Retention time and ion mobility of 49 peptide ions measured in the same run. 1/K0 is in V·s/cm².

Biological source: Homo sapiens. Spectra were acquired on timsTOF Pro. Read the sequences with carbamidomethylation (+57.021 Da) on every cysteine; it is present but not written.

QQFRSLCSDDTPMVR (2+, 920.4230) RT 55.3 min; 1/K0 = 1.123
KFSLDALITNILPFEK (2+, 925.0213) RT 103.6 min; 1/K0 = 1.162
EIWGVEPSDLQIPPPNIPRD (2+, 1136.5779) RT 87.2 min; 1/K0 = 1.223
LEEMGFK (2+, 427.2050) RT 36.7 min; 1/K0 = 0.764
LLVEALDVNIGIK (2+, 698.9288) RT 58.8 min; 1/K0 = 1.038
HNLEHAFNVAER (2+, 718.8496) RT 30.2 min; 1/K0 = 1.017
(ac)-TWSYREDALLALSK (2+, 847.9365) RT 79.7 min; 1/K0 = 1.137
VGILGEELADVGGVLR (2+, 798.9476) RT 90.0 min; 1/K0 = 1.048
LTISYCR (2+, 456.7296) RT 36.0 min; 1/K0 = 0.807
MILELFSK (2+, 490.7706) RT 73.7 min; 1/K0 = 0.831
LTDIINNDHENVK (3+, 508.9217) RT 34.2 min; 1/K0 = 0.810
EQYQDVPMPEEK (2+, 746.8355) RT 41.9 min; 1/K0 = 0.990
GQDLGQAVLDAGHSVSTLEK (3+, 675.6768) RT 64.4 min; 1/K0 = 0.932
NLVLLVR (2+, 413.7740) RT 55.5 min; 1/K0 = 0.788
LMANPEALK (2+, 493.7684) RT 38.6 min; 1/K0 = 0.853
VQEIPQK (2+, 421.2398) RT 18.5 min; 1/K0 = 0.822
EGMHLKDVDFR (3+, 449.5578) RT 31.1 min; 1/K0 = 0.765
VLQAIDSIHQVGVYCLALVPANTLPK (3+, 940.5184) RT 89.4 min; 1/K0 = 1.156
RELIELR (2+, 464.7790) RT 34.5 min; 1/K0 = 0.850
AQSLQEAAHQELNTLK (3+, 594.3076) RT 50.5 min; 1/K0 = 0.899
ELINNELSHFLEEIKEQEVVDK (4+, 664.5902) RT 91.8 min; 1/K0 = 0.889
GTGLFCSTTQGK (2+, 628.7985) RT 33.7 min; 1/K0 = 0.932
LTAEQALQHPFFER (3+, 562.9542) RT 61.1 min; 1/K0 = 0.876
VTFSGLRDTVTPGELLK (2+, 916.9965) RT 80.5 min; 1/K0 = 1.142
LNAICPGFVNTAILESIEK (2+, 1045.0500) RT 93.6 min; 1/K0 = 1.226
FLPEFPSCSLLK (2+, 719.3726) RT 79.5 min; 1/K0 = 1.015
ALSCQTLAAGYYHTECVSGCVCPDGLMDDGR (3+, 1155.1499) RT 67.6 min; 1/K0 = 1.097
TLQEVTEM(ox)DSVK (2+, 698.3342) RT 34.9 min; 1/K0 = 1.003
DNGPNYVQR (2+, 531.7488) RT 22.5 min; 1/K0 = 0.862
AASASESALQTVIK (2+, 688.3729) RT 48.5 min; 1/K0 = 0.981
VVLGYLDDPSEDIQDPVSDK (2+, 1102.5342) RT 74.1 min; 1/K0 = 1.235
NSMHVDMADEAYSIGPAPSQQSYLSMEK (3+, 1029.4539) RT 67.8 min; 1/K0 = 1.050
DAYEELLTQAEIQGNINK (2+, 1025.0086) RT 76.7 min; 1/K0 = 1.186
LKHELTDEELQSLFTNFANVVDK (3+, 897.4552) RT 93.9 min; 1/K0 = 1.015
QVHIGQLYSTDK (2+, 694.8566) RT 36.5 min; 1/K0 = 0.982
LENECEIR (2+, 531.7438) RT 23.8 min; 1/K0 = 0.865
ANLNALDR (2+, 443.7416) RT 27.5 min; 1/K0 = 0.805
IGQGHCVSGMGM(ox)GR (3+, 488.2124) RT 20.1 min; 1/K0 = 0.773
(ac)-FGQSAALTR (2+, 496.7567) RT 42.4 min; 1/K0 = 0.846
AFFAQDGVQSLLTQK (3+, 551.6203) RT 75.9 min; 1/K0 = 0.817
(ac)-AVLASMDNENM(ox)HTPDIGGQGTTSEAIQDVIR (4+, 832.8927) RT 61.1 min; 1/K0 = 1.088
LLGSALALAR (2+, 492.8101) RT 57.2 min; 1/K0 = 0.859
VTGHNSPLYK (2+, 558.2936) RT 15.8 min; 1/K0 = 0.883
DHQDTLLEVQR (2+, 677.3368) RT 37.6 min; 1/K0 = 0.962
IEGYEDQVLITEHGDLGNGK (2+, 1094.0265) RT 54.6 min; 1/K0 = 1.218
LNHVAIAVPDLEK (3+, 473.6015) RT 54.3 min; 1/K0 = 0.839
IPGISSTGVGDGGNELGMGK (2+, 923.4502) RT 59.0 min; 1/K0 = 1.107
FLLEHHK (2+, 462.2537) RT 16.6 min; 1/K0 = 0.822
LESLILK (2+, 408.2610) RT 61.6 min; 1/K0 = 0.775